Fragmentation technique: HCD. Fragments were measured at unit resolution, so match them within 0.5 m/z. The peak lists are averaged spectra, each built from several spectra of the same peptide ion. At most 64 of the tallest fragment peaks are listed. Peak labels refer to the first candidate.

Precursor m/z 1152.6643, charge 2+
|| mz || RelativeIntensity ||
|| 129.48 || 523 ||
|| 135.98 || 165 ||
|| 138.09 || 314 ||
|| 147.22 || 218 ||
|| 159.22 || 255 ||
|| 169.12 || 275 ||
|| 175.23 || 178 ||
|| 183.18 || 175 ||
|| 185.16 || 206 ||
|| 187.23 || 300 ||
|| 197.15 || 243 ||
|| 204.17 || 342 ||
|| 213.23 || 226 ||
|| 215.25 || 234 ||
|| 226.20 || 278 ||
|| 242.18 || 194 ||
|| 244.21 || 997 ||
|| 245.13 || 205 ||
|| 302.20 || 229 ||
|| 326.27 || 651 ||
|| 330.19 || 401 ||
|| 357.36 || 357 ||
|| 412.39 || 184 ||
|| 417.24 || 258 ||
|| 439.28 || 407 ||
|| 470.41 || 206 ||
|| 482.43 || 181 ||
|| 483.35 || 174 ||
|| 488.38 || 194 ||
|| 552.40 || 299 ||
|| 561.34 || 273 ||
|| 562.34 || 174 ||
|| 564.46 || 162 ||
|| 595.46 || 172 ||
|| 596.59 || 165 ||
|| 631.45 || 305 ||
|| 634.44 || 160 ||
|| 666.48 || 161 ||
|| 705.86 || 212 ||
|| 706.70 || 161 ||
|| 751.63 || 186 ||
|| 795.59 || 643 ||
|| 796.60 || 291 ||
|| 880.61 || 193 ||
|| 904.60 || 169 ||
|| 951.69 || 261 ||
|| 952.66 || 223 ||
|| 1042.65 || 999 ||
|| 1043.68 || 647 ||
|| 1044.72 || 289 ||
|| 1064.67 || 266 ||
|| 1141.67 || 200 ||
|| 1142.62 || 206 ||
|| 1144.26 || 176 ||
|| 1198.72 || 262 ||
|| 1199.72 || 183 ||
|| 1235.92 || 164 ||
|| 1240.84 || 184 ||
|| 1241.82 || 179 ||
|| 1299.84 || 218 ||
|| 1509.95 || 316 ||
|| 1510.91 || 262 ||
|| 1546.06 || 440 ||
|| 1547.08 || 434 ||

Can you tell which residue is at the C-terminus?
Lysine, i.e. K.

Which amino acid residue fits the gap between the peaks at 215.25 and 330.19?
The spacing comes out at 114.94. That corresponds to aspartate (D), residue mass 115.03.

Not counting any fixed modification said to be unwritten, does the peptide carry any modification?
No, there is none to report.

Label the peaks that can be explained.
147.22 y1, 244.21 y2, 357.36 y3, 470.41 y4, 795.59 y7, 951.69 y9, 1064.67 y10, 1546.06 y15, 215.25 b2, 330.19 b3, 631.45 b5, 1141.67 b10, 1240.84 b11, 1509.95 b14, 226.20 y2-H2O, 197.15 b2-H2O, 187.23 a2, 302.20 a3, 488.38 a4, 1042.65 a9, 159.22 imm(W), 796.60 y7 isotope, 1241.82 b11 isotope, 1510.91 b14 isotope, 1547.08 y15 isotope

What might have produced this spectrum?
TLDWDKPTLAVLGVPVEILPK
Conf.: almost certain

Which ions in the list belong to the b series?
b2, b3, b5, b10, b11 and b14.

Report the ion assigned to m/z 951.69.
The annotation at m/z 951.69 is y9, which stands for the last 9 residues (GVPVEILPK), charge 1+.

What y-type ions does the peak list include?
y1, y2, y3, y4, y7, y9, y10 and y15.